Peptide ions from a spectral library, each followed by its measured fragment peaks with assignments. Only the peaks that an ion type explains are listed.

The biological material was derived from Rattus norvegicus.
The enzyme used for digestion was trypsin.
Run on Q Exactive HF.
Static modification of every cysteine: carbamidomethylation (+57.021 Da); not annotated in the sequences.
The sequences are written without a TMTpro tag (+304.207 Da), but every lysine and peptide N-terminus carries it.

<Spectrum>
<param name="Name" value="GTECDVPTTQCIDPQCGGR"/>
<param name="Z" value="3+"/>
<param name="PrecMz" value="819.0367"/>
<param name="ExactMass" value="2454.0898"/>
<moz>171.113 175.119 181.097 199.108 230.113 276.065 289.162 305.214 362.236 428.214 445.273 449.193 463.283 574.315 588.245 592.326 657.277 674.304 752.357 789.331 849.372 867.383 902.415 938.457 966.452 1062.445 1164.553 1172.493 1173.479 1190.504 1291.551 1392.598 1471.638 1472.632 1489.652</moz>
<rel>47 20 40 48 31 36 37 22 22 42 20 41 56 45 21 141 40 999 46 192 27 937 113 92 506 211 28 24 44 94 82 50 21 22 227</rel>
<annotation>"internal PT-CO" "y1" "internal PT-H2O" "internal PT" "internal TQ" "internal CD" "y3" "whole tag" "b1" "internal PTTQ" "b2-H2O" "y4" "b2" "b3-H2O" "internal PTTQC" "b3" "y6-NH3" "y6" "b4" "y7" "b5-H2O" "b5" "y8" "a6" "b6" "y9" "b8" "y10-H2O" "y10-NH3" "y10" "y11" "y12" "y13-H2O" "y13-NH3" "y13"</annotation>
</Spectrum>
Assignment confidence: 99%

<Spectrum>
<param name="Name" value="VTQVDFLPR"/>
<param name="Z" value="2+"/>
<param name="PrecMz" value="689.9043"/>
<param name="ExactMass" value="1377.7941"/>
<moz>112.087 120.081 158.092 175.119 255.145 272.172 305.215 368.229 376.288 385.256 444.209 505.331 532.324 630.325 633.389 647.352 680.900 732.458 746.420 847.484 874.477 966.559 975.526 994.553 1107.637 1378.802</moz>
<rel>25 109 20 68 191 127 53 19 61 36 31 40 667 20 96 40 16 42 27 355 40 31 174 129 54 999</rel>
<annotation>"imm. R-NH3" "imm. F" "y1-NH3" "y1" "y2-NH3" "y2" "whole tag" "y3-NH3" "a1" "y3" "internal TQVD" "b2" "y4" "y5-NH3" "b3" "y5" "prec-H2O++" "b4" "y6" "b5" "y7" "a6" "y8" "b6" "b7" "prec"</annotation>
</Spectrum>
Assignment confidence: 99%

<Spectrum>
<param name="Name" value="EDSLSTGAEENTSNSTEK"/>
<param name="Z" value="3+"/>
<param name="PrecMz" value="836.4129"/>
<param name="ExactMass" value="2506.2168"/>
<moz>201.087 202.082 216.098 241.082 258.108 259.093 305.215 359.156 434.257 451.320 549.284 562.352 580.363 618.305 636.316 681.411 721.405 731.389 749.399 768.442 818.422 864.475 865.458 882.485 909.484 919.470 937.480 951.507 952.493 969.517 976.491 994.501 1037.544 1047.528 1053.541 1065.539 1070.565 1166.585 1184.608 1194.581 1295.629 1305.613 1313.651 1323.624 1437.666 1520.700 1538.715</moz>
<rel>92 98 153 75 101 117 107 59 124 758 286 115 670 113 523 697 225 165 999 704 360 51 172 513 56 385 311 74 162 539 749 572 131 94 83 799 207 223 141 617 148 68 57 422 163 136 154</rel>
<annotation>"internal AE" "internal SN" "internal NT" "internal EE-H2O" "internal GAE" "internal EE" "whole tag" "internal TGAE" "b1" "y1" "b2" "y2-H2O" "y2" "b3-H2O" "b3" "y3" "a4" "b4-H2O" "b4" "y4" "b5-H2O" "y5-H2O" "y5-NH3" "y5" "a6" "b6-H2O" "b6" "y6-H2O" "y6-NH3" "y6" "b7-H2O" "b7" "a8" "b8-H2O" "y7-NH3" "b8" "y7" "a9" "y8" "b9" "y9-H2O" "b10-H2O" "y9" "b10" "b11" "b12-H2O" "b12"</annotation>
</Spectrum>
Assignment confidence: 99%

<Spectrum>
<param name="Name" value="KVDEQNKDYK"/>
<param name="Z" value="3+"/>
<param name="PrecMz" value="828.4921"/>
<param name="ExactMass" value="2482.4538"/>
<moz>305.215 451.320 614.383 729.410 737.517 836.584 951.612 1080.655 1275.755 1322.756 1403.814 1532.857 1647.879 1746.954 1870.086 2033.147</moz>
<rel>313 323 911 328 413 169 881 247 214 226 158 657 192 202 999 233</rel>
<annotation>"whole tag" "y1" "y2" "y3" "b1" "b2" "b3" "b4" "y5" "b6" "y6" "y7" "y8" "y9" "b8" "b9"</annotation>
</Spectrum>
Assignment confidence: 99%

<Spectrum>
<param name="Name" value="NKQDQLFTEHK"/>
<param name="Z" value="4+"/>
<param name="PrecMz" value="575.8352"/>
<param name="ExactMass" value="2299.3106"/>
<moz>110.071 120.081 244.093 305.214 419.257 451.320 588.379 699.411 717.422 800.456 818.470 851.559 965.538 979.617 1077.619 1094.645 1194.709 1205.678 1222.703 1307.793 1321.717 1335.788 1454.862 1482.856 1565.893 1583.903 1694.936 1712.947 2300.318</moz>
<rel>425 285 45 154 71 581 746 140 214 45 342 211 209 215 70 662 97 45 999 160 66 628 52 218 155 136 76 136 353</rel>
<annotation>"imm. H" "imm. F" "internal QD" "whole tag" "b1" "y1" "y2" "y3-H2O" "y3" "y4-H2O" "y4" "b2" "y5" "b3" "b4-NH3" "b4" "a5" "b5-NH3" "b5" "a6" "y8" "b6" "a7" "b7" "b8-H2O" "b8" "b9-H2O" "b9" "prec"</annotation>
</Spectrum>
Assignment confidence: 99%